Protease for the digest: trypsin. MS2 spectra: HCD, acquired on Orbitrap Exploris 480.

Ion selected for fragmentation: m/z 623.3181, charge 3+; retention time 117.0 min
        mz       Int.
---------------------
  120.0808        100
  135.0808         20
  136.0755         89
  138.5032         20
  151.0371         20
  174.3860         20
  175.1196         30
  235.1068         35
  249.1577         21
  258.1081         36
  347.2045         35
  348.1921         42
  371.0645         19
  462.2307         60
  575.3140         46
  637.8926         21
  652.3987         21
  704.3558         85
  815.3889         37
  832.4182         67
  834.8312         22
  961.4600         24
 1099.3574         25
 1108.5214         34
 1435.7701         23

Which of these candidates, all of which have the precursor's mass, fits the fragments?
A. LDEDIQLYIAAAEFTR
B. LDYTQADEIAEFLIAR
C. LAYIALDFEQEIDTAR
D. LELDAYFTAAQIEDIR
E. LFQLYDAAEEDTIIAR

Choose C, LAYIALDFEQEIDTAR. How many b and y ions match? 1 for A, 1 for B, 9 for C, 1 for D and 1 for E.

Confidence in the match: 99%
Annotated peaks:
mz,ion
120.0808,F immonium
136.0755,Y immonium
704.3558,y6
832.4182,y7
462.2307,y4
575.3140,y5
348.1921,b3
815.3889,y7-NH3
258.1081,int(EQ)
347.2045,y3
235.1068,int(AY)
1108.5214,y9
175.1196,y1
961.4600,y8